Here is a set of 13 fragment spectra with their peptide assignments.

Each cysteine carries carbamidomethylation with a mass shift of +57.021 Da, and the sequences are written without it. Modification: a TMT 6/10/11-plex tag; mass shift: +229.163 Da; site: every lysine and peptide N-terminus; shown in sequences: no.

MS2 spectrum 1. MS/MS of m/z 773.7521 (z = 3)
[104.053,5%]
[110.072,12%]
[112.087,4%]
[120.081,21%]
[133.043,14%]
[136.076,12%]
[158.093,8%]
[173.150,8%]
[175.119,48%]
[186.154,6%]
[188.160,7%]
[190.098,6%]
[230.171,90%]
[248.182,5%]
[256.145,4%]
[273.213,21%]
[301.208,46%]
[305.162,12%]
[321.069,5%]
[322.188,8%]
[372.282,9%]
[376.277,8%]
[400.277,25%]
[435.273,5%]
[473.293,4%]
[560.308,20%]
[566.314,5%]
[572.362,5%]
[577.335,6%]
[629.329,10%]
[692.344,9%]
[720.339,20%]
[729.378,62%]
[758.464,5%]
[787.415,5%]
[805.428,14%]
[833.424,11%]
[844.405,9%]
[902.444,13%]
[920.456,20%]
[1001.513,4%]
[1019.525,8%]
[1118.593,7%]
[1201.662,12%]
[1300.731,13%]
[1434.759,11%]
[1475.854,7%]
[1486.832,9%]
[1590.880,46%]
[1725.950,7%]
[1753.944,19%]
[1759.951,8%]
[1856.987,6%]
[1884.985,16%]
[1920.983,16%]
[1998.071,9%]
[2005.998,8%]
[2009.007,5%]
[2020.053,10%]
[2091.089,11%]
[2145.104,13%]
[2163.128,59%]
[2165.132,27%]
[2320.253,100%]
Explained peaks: imm(M) at 104.053; imm(R-NH3) at 112.087; imm(F) at 120.081; imm(C(cam)) at 133.043; imm(Y) at 136.076; y1-NH3 at 158.093; y1 at 175.119; intact tag at 230.171; a1 at 273.213; b1 at 301.208; y2-NH3 at 305.162; int. CC at 321.069; y2 at 322.188; a2 at 372.282; b2 at 400.277; y3 at 435.273; int. KD at 473.293; b3 at 560.308; y4 at 566.314; int. VKD at 572.362; a4 at 692.344; b4 at 720.339; y5 at 729.378; a5 at 805.428; b5 at 833.424; y6 at 844.405; b6-H2O at 902.444; b6 at 920.456; b7-H2O at 1001.513; b7 at 1019.525; b8 at 1118.593; y7 at 1201.662; y8 at 1300.731; b9 at 1475.854; y10 at 1486.832; b10 at 1590.880; a11 at 1725.950; b11 at 1753.944; y12 at 1759.951; a12 at 1856.987; b12 at 1884.985; b13 at 1998.071
Ranking:
#1 AVCCLSVVKDYMLFR: high, 99%
Elemental formula: C98[13C]8H173N23[15N]2O26S3
Error: -0.4 ppm
Bonds covered: 14 of 14
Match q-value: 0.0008
Neutral mass: 2318.234 Da

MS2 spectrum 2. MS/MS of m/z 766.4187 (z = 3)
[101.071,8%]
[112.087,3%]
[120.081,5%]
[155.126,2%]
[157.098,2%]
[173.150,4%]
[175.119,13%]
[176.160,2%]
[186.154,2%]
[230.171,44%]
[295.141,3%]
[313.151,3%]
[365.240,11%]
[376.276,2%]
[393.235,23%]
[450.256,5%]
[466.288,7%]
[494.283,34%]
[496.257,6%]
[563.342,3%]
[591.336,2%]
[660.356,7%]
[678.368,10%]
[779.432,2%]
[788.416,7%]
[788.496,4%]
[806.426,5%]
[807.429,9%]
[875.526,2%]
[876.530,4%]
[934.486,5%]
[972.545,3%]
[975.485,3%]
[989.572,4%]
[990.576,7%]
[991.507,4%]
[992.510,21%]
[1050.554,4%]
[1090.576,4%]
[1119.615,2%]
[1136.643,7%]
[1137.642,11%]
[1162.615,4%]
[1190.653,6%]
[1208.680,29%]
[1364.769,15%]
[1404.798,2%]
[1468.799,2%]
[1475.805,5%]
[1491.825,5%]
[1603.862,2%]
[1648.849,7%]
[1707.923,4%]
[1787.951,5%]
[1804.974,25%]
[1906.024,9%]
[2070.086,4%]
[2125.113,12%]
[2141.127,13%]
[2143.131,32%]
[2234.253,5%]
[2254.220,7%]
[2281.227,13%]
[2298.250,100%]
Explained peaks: imm(Q) at 101.071; imm(R-NH3) at 112.087; imm(F) at 120.081; y1 at 175.119; intact tag at 230.171; int. PSQ-H2O at 295.141; int. PSQ at 313.151; a1 at 365.240; b1 at 393.235; a2 at 466.288; b2 at 494.283; a3 at 563.342; b3 at 591.336; b4-H2O at 660.356; b4 at 678.368; b5-H2O at 788.416; y5 at 788.496; b5 at 806.426; y6 at 875.526; b6 at 934.486; y7-NH3 at 972.545; y7 at 989.572; b7 at 991.507; b8 at 1090.576; y8-NH3 at 1119.615; y8 at 1136.643; y9-NH3 at 1190.653; y12 at 1491.825
Ranking:
#1 YTPSQQGVAFNSGAKQR: high, 99%
Elemental formula: C95[13C]8H163N27[15N]2O30
Error: +0.6 ppm
Bonds covered: 13 of 16
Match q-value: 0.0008
Neutral mass: 2296.234 Da

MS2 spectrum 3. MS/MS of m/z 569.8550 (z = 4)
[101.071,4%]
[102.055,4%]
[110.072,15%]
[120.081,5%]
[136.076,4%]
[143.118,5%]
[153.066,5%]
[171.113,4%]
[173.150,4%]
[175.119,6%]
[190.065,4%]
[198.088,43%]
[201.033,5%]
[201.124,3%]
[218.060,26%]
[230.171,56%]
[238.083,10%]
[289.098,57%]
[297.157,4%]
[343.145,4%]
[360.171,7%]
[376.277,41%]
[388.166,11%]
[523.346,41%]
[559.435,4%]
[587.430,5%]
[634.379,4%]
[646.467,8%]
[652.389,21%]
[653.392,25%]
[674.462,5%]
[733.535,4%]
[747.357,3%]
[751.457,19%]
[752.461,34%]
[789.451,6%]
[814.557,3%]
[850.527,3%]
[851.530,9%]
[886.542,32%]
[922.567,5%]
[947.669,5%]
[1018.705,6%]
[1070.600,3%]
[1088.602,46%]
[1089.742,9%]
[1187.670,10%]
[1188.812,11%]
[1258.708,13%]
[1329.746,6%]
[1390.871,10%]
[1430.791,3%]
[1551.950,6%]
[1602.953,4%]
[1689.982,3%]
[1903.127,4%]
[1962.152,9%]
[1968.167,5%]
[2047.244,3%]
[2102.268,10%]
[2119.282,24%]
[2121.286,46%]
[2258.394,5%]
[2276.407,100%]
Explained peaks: intact tag at 230.171; y1 at 376.277; a1 at 559.435; b1 at 587.430; b12^3+ at 634.379; a2 at 646.467; b2 at 674.462; y2 at 733.535; b4 at 886.542; y4 at 947.669; y5 at 1018.705; b6-H2O at 1070.600; b6 at 1088.602; y6 at 1089.742; b7 at 1187.670; y7 at 1188.812; b8 at 1258.708; b9 at 1329.746; y9 at 1390.871; b10 at 1430.791; y11 at 1602.953; y12 at 1689.982; precursor at 2276.407
Ranking:
#1 KSPDSDVAATLKK: high, 99%
Elemental formula: C90[13C]16H182N20[15N]4O29
Error: -0.6 ppm
Bonds covered: 10 of 12
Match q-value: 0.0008
Neutral mass: 2275.391 Da

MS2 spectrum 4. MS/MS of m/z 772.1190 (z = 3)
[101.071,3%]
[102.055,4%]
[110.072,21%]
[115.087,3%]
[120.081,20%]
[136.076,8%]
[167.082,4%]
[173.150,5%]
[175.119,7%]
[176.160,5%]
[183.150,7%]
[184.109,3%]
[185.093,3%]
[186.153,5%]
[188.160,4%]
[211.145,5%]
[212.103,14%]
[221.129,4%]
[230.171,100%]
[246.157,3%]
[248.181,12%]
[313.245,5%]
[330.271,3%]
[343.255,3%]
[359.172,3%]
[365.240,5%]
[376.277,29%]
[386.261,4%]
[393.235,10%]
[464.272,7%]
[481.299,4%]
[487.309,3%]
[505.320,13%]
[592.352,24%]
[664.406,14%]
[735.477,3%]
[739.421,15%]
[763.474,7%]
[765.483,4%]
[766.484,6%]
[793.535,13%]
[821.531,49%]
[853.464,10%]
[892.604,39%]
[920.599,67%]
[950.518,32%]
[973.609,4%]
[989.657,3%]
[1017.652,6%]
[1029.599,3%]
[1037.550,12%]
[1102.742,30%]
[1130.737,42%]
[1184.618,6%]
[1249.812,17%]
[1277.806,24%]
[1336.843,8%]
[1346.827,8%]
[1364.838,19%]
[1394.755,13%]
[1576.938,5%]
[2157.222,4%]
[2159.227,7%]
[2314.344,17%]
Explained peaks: imm(E) at 102.055; imm(F) at 120.081; imm(Y) at 136.076; int. SP-H2O at 167.082; int. PL-CO at 183.150; int. PN-CO at 184.109; int. SP at 185.093; int. PL at 211.145; int. PN at 212.103; intact tag at 230.171; int. PNF at 359.172; a1 at 365.240; y1 at 376.277; b1 at 393.235; b2 at 464.272; y2-H2O at 487.309; y2 at 505.320; y3 at 592.352; y4 at 739.421; a3 at 793.535; b3 at 821.531; y5 at 853.464; a4 at 892.604; b4 at 920.599; y6 at 950.518; a5 at 989.657; b5 at 1017.652; y7 at 1037.550; a6 at 1102.742; b6 at 1130.737; y8 at 1184.618; a7 at 1249.812; b7 at 1277.806; a8 at 1336.843; b8-H2O at 1346.827; b8 at 1364.838; y10 at 1394.755; precursor at 2314.344
Ranking:
#1 YAKVPLFSPNFSEK: high, 99%
Elemental formula: C102[13C]12H175N20[15N]3O27
Error: +0.4 ppm
Bonds covered: 13 of 13
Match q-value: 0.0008
Neutral mass: 2313.335 Da

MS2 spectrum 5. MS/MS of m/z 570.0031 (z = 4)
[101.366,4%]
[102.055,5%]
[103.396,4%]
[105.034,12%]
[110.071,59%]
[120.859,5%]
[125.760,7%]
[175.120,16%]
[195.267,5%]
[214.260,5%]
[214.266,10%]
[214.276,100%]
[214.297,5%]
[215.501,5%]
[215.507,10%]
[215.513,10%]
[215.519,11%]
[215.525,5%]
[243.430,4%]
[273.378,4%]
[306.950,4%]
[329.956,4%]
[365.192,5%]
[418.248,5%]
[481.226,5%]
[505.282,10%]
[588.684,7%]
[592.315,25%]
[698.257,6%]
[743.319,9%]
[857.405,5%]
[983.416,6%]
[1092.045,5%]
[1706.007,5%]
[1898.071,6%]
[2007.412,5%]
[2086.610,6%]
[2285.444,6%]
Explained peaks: imm(E) at 102.055; imm(H) at 110.071; y1 at 175.120; b5^2+ at 365.192; b2 at 418.248; b3 at 505.282; b4 at 592.315
Ranking:
#1 STSSHGTDEM[+15.9949]ESSSYRDR: fairly high, 90%
Elemental formula: C86[13C]4H142N27[15N]O39S
Error: +0.8 ppm
Bonds covered: 5 of 17
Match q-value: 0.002
Neutral mass: 2275.983 Da

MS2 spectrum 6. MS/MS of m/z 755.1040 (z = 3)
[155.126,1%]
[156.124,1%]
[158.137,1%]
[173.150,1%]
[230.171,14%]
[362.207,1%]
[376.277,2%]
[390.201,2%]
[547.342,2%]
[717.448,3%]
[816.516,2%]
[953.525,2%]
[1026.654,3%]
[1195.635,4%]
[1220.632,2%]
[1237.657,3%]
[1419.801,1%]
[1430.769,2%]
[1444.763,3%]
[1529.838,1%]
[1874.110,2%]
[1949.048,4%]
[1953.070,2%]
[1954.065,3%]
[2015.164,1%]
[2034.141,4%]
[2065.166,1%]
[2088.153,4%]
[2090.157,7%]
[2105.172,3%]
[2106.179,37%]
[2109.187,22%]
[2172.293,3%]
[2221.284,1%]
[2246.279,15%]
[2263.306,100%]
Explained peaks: intact tag at 230.171; a1 at 362.207; y1 at 376.277; b1 at 390.201; y4 at 547.342; y6 at 717.448; y7 at 816.516; y9 at 1026.654; b6-NH3 at 1220.632; b6 at 1237.657; b8-NH3 at 1430.769; b9-NH3 at 1529.838; y14 at 1874.110; precursor at 2263.306
Ranking:
#1 CSSCKRPIVGLGGGK: fairly high, 90%
Elemental formula: C88[13C]12H174N25[15N]3O26S2
Error: -0.3 ppm
Bonds covered: 6 of 14
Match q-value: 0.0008
Neutral mass: 2262.290 Da

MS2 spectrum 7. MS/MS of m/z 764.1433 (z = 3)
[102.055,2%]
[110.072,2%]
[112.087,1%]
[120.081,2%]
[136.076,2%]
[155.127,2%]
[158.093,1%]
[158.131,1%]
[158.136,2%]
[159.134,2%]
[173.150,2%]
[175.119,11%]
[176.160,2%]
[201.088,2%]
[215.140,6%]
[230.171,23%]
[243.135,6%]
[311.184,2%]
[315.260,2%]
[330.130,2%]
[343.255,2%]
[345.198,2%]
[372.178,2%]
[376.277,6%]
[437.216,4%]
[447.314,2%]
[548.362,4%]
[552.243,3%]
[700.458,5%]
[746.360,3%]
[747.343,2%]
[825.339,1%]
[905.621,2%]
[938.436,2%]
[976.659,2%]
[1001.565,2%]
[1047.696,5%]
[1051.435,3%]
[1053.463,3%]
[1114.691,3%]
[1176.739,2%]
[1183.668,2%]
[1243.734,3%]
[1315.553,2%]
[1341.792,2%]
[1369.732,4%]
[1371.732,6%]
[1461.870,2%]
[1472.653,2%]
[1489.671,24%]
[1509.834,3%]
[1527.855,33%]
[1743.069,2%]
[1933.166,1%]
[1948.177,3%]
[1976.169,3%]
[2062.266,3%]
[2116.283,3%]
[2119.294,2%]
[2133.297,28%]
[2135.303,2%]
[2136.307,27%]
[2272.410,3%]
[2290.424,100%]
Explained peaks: imm(E) at 102.055; intact tag at 230.171; a1 at 315.260; b1 at 343.255; y1 at 376.277; y2 at 447.314; y3 at 548.362; y4 at 905.621; y5 at 976.659; y6 at 1047.696; b6 at 1114.691; y7 at 1176.739; b7 at 1243.734; y10 at 1461.870; b10 at 1743.069; y12 at 1948.177; precursor at 2290.424
Ranking:
#1 IKEGVEEAAKTAK: fairly high, 90%
Elemental formula: C91[13C]16H184N20[15N]4O29
Error: +0.1 ppm
Bonds covered: 9 of 12
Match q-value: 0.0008
Neutral mass: 2289.408 Da

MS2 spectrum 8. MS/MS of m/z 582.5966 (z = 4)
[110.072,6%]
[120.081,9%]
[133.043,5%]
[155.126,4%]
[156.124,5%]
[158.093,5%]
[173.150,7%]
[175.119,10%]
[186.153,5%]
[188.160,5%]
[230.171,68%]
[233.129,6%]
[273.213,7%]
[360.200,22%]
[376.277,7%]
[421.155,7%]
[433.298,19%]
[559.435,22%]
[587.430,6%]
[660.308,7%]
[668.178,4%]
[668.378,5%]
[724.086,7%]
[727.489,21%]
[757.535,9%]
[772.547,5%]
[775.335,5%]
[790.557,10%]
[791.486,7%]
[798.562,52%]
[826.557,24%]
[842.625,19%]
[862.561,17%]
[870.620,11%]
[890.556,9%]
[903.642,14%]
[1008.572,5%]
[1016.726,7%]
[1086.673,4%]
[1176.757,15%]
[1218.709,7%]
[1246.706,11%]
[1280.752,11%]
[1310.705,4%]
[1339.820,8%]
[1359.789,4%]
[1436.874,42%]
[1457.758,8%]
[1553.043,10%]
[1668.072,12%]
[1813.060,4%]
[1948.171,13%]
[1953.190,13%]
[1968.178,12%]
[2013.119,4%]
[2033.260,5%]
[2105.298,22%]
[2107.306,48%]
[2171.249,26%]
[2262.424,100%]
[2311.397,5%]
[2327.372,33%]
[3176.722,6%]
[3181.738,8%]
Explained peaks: y1-NH3 at 158.093; y1 at 175.119; intact tag at 230.171; y4 at 360.200; y7 at 660.308; b3 at 757.535; y8 at 775.335; a4 at 842.625; b4 at 870.620; y12 at 1457.758; b8 at 1553.043; b9 at 1668.072; b12 at 1968.178; precursor at 2327.372
Ranking:
#1 IKGIPKLDDANDAGGR: fairly high, 90%
Elemental formula: C93[13C]12H178N25[15N]3O30
Error: -0.2 ppm
Bonds covered: 6 of 15
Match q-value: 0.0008
Neutral mass: 2326.357 Da

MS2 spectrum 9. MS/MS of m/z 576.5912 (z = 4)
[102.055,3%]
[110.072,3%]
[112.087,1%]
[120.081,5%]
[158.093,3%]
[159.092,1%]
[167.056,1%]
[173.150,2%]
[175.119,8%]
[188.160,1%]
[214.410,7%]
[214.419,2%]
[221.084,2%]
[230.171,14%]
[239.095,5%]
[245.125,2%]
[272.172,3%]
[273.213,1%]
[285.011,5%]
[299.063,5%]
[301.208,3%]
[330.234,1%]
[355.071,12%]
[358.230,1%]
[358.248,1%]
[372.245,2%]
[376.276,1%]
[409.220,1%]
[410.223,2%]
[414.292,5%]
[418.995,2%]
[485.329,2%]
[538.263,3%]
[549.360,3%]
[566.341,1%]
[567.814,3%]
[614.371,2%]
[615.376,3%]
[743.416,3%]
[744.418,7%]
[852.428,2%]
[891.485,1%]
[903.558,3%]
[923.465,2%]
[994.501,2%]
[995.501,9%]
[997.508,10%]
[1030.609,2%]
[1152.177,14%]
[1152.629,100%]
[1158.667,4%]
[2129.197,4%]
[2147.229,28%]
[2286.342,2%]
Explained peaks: imm(E) at 102.055; imm(R-NH3) at 112.087; y1-NH3 at 158.093; imm(W) at 159.092; y1 at 175.119; intact tag at 230.171; a1 at 330.234; b1 at 358.230; b2^2+ at 358.248; y6 at 903.558; b4 at 1030.609; precursor^2+ at 1152.177; b5 at 1158.667
Ranking:
#1 QKWEQIEGNSKLR: fairly high, 90%
Elemental formula: C94[13C]12H174N25[15N]3O28
Error: -0.4 ppm
Bonds covered: 6 of 12
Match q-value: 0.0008
Neutral mass: 2302.336 Da

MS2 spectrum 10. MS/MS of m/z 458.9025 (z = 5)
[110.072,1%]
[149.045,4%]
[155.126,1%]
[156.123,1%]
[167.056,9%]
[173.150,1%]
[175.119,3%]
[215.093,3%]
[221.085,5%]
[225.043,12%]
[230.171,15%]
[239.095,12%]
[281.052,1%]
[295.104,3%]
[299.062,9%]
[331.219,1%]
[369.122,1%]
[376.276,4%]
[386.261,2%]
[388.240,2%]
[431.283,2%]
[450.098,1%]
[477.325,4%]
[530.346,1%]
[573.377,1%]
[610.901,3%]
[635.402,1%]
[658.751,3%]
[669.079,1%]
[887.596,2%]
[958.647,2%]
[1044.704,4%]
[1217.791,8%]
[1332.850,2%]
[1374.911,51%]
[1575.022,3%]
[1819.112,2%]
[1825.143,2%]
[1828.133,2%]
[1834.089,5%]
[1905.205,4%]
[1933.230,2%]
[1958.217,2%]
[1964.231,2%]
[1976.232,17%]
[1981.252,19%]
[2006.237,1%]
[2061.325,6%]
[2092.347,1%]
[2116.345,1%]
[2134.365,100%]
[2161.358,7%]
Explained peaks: intact tag at 230.171; a1 at 331.219; y1 at 376.276; precursor^4+ at 573.377; y4 at 635.402; y8 at 1575.022
Ranking:
#1 EKPKQKATSK: fairly high, 90%
Elemental formula: C89[13C]20H189N20[15N]5O26
Error: +0.1 ppm
Bonds covered: 3 of 9
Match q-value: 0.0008
Neutral mass: 2289.476 Da

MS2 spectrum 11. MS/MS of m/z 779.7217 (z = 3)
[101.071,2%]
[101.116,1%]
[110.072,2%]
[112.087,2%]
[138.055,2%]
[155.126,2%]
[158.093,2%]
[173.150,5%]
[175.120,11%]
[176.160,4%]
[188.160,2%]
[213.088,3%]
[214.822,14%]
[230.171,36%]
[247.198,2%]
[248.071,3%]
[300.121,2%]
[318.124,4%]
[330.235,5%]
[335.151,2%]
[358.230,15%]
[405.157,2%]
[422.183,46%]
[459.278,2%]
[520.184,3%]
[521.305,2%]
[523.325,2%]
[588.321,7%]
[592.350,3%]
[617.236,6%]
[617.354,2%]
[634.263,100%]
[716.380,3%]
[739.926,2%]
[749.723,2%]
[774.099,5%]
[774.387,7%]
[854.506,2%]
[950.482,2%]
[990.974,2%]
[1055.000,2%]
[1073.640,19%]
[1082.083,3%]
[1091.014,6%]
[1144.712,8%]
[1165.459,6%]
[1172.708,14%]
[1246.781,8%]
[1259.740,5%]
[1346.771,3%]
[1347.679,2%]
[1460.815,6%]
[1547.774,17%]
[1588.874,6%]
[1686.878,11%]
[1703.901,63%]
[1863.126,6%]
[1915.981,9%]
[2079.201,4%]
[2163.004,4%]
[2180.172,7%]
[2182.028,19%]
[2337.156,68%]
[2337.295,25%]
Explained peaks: imm(Q) at 101.071; imm(R-NH3) at 112.087; y1-NH3 at 158.093; y1 at 175.120; int. DP at 213.088; intact tag at 230.171; int. SC at 248.071; int. PDS at 300.121; y2-NH3 at 318.124; a1 at 330.235; y2 at 335.151; b1 at 358.230; y3-NH3 at 405.157; y3 at 422.183; b2 at 459.278; y4-NH3 at 520.184; b3 at 588.321; y5-NH3 at 617.236; y5 at 634.263; b4 at 716.380; b5 at 1073.640; a6 at 1144.712; y10 at 1165.459; b6 at 1172.708; b7 at 1259.740; b8 at 1346.771; b9 at 1460.815; b10 at 1588.874; b11-NH3 at 1686.878; b11 at 1703.901; b13 at 1915.981; precursor at 2337.156
Ranking:
#1 QTEQKVSSNQDPDSCR: high, 99%
Elemental formula: C88[13C]8H159N27[15N]2O36S
Error: +0.0 ppm
Bonds covered: 14 of 15
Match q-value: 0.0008
Neutral mass: 2336.143 Da

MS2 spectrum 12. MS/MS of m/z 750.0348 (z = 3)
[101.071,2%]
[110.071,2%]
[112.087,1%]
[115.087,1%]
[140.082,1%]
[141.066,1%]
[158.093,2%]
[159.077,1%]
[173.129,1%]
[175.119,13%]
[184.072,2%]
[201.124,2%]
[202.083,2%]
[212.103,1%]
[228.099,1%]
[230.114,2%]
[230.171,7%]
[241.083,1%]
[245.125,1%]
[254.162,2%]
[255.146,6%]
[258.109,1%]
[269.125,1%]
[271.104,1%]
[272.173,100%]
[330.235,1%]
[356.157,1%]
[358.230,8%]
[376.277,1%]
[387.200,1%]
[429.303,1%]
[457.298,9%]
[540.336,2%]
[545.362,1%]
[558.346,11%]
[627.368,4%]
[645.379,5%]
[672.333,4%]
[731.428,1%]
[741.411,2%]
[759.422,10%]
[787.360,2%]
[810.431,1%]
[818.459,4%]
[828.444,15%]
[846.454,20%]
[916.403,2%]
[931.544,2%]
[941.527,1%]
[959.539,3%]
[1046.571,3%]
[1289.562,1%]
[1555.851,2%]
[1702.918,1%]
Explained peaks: imm(Q) at 101.071; imm(R-NH3) at 112.087; int. GT-H2O at 141.066; y1-NH3 at 158.093; int. GT at 159.077; int. VT-CO at 173.129; y1 at 175.119; int. SN-H2O at 184.072; int. VT at 201.124; int. SN at 202.083; int. TQ-H2O at 212.103; int. TQ at 230.114; intact tag at 230.171; y2-H2O at 254.162; y2-NH3 at 255.146; int. QE at 258.109; y2 at 272.173; a1 at 330.235; b1 at 358.230; y3 at 387.200; a2 at 429.303; b2 at 457.298; b3-H2O at 540.336; b3 at 558.346; b4-H2O at 627.368; b4 at 645.379; y6 at 672.333; a5 at 731.428; b5-H2O at 741.411; b5 at 759.422; y7 at 787.360; a6 at 818.459; b6-H2O at 828.444; b6 at 846.454; y8 at 916.403; a7 at 931.544; b7-H2O at 941.527; b7 at 959.539; b8 at 1046.571; y12 at 1289.562
Ranking:
#1 QVTSNSLSGTQEDGLDDPR: high, 99%
Elemental formula: C88[13C]4H151N26[15N]O38
Error: +0.3 ppm
Bonds covered: 14 of 18
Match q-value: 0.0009
Neutral mass: 2247.083 Da

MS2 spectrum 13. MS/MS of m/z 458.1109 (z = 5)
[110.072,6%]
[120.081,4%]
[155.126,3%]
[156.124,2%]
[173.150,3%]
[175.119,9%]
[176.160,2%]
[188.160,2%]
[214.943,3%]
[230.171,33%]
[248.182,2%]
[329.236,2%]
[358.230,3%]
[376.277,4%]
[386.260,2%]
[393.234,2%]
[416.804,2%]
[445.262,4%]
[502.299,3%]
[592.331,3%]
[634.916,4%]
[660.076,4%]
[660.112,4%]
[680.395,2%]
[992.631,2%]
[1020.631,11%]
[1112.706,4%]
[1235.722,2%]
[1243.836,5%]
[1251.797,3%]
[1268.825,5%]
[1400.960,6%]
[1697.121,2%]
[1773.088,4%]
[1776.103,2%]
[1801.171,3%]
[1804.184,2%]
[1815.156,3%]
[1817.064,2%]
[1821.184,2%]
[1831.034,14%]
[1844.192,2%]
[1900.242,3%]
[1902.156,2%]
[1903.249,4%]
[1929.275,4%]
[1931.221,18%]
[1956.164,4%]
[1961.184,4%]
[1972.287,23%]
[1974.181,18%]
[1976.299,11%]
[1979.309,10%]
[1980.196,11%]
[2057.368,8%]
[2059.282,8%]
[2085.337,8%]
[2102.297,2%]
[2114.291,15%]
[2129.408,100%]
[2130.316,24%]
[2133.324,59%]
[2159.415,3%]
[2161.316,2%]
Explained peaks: intact tag at 230.171; b1 at 329.236; y1 at 376.277; y7 at 1400.960
Ranking:
#1 VEAKPKKAAAK: fairly high, 90%
Elemental formula: C91[13C]20H193N20[15N]5O24
Error: +0.4 ppm
Bonds covered: 3 of 10
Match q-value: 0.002
Neutral mass: 2285.518 Da

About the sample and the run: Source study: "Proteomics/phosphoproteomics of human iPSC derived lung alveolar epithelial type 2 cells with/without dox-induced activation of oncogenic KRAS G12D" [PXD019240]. Species sampled: Homo sapiens. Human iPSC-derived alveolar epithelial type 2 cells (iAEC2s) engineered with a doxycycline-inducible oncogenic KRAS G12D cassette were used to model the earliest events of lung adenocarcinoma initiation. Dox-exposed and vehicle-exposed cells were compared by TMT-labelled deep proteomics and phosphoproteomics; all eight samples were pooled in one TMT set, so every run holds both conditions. Digested with trypsin. Instrument | Q Exactive HF-X. The peak lists were processed by MaxQuant, which moves fragments of known charge to their 1+ m/z.